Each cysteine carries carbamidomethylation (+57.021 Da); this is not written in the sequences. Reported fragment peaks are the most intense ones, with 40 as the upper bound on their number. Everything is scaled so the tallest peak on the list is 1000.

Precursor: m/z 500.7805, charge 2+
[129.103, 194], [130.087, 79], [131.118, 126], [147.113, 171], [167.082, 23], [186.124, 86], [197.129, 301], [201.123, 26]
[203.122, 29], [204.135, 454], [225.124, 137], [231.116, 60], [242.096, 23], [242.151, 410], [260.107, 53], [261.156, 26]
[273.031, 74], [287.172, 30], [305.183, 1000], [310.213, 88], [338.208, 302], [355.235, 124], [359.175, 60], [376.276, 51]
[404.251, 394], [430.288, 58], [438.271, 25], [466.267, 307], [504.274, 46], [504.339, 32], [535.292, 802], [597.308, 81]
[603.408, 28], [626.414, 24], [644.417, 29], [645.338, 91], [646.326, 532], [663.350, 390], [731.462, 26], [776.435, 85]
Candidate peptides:
1) [Gln->pyro-Glu]-QLLQMVTGK (very high, 99%)
Error: +4.1 ppm; Intensity explained: 92%; Source protein: Sentrin-specific protease 1 (SENP1, Q9P0U3); Organism: Homo sapiens
Ion assignments: y1-H2O at 129.103 | y1-NH3 at 130.087 | y1 at 147.113 | y2-H2O at 186.124 | a2 at 197.129 | internal-VT at 201.123 | internal-MV-CO at 203.122 | y2 at 204.135 | b2 at 225.124 | internal-MV at 231.116 | internal-LQ at 242.151 | internal-QM at 260.107 | y3-H2O at 287.172 | y3 at 305.183 | a3 at 310.213 | b3 at 338.208 | internal-LLQ at 355.235 | internal-QMV at 359.175 | y4 at 404.251 | a4 at 438.271 | b4 at 466.267 | y5 at 535.292 | b5 at 597.308 | y6-H2O at 645.338 | y6-NH3 at 646.326 | y6 at 663.350 | y7 at 776.435

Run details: Sample from Homo sapiens. Proteolysis was carried out with trypsin. Spectra were acquired by HCD fragmentation.